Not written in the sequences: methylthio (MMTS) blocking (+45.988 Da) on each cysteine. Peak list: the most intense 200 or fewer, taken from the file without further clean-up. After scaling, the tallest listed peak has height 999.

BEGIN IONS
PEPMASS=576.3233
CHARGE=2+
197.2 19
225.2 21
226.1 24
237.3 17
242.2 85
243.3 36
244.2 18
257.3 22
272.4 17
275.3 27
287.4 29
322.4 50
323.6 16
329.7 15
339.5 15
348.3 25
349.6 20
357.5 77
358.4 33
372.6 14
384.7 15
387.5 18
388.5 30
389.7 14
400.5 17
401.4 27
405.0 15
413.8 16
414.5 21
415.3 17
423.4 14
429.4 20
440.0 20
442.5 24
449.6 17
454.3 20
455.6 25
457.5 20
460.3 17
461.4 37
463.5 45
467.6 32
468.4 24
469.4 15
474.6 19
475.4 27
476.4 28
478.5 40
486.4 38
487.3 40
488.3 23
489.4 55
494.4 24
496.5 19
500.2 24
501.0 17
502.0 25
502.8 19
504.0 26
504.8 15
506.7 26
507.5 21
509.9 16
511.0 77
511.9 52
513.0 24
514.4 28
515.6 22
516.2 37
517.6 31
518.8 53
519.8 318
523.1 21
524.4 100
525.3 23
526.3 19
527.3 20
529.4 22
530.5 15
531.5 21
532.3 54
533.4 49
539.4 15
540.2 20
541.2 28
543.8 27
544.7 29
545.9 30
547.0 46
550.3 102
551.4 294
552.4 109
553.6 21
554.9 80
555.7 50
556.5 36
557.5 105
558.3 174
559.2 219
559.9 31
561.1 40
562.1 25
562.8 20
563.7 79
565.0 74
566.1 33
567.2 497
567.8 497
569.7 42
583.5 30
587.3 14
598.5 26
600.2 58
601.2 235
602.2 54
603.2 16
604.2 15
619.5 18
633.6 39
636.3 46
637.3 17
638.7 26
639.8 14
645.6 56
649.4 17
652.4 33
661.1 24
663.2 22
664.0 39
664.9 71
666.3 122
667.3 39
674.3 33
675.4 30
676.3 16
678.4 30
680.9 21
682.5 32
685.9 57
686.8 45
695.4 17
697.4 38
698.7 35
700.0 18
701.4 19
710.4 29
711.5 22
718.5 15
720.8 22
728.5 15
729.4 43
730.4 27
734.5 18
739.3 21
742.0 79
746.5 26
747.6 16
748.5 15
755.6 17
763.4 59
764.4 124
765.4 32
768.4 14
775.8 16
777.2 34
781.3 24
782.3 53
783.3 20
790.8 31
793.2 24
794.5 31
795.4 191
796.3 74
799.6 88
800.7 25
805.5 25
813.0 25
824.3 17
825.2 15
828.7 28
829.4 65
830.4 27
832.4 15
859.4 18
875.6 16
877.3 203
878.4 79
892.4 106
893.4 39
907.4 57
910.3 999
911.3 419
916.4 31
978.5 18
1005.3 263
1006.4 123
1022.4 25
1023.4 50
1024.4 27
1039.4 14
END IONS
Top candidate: LKDEDYLKK
Confidence: 90%
Next best: none in contention
Calculated monoisotopic mass: 1150.6234 Da; Mass error: +7.5 ppm; Explained intensity: 41%; Bond coverage: 8 of 8; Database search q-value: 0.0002; Organism: Bemisia tabaci; Residues the ladder does not order: none
Fragment assignments: b2-NH3 at 225.2 | b2 at 242.2 | y8²⁺ at 519.8 | y4 at 551.4 | y4 isotope at 552.4 | precursor-H2O²⁺ at 567.2 | b5 at 601.2 | b5 isotope at 602.2 | y5 at 666.3 | y5 isotope at 667.3 | b6 at 764.4 | b6 isotope at 765.4 | y6 at 795.4 | y6 isotope at 796.3 | b7 at 877.3 | b7 isotope at 878.4 | y7-H2O at 892.4 | y7 at 910.3 | y7 isotope at 911.3 | b8 at 1005.3 | b8 isotope at 1006.4

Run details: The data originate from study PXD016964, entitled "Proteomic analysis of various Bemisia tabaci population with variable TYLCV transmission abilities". The sample was prepared from Bemisia tabaci. Conditions of this sample: material: whole adult insects; medium: cotton seedlings. Digestion: trypsin. Recorded on LTQ Orbitrap Velos. MS2 resolution: low (0.5 m/z tolerance).